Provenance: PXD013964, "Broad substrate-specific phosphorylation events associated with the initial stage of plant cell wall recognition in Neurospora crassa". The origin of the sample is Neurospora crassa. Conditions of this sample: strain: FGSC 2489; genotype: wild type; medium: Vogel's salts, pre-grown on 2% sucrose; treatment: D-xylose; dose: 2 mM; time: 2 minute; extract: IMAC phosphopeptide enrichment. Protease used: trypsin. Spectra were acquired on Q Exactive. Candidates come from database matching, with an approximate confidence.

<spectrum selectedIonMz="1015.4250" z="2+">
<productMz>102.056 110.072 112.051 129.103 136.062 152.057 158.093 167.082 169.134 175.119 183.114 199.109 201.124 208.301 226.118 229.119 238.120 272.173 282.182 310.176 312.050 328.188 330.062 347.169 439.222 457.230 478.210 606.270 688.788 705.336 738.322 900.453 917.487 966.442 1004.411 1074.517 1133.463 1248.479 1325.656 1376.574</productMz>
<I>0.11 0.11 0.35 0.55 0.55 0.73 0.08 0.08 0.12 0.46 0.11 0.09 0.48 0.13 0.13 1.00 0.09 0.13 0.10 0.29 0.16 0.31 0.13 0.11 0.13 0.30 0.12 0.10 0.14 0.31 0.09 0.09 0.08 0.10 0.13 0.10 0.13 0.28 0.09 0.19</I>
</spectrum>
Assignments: 175.12 = y(1) +R; 347.17 = y(3) +GD; 478.21 = y(4) +M; 606.27 = y(5) +Q; 705.34 = y(6) +V; 229.12 = b(2) +EV; 328.19 = b(3) +V; 457.23 = b(4) +E; 158.09 = y(1)-NH3; 1004.41 = y(9)-H3PO4; 1133.46 = y(10)-H3PO4; 1248.48 = y(11)-H3PO4; 1376.57 = y(12)-H3PO4; 688.79 = y(12)-H3PO4²⁺; 738.32 = y(13)-H3PO4²⁺; 310.18 = b(3)-H2O; 439.22 = b(4)-H2O; 102.06 = a(1); 201.12 = a(2); 966.44 = p-H3PO4²⁺
Proposed peptide: EVVEVKDEDS[+79.9663]DVQMGDR
Conf.: 99%
Chemical formula: C78H129N22O37PS
Calculated mass: 2028.8347 Da
Share of listed intensity explained: 55%
Cleavages seen: 8 of 16
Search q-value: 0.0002
Protein: tRNA-splicing endonuclease (NCU02036, Q1K916)
Position in protein: 1876-1892
Organism: Neurospora crassa
Neutral mass: 2028.835 Da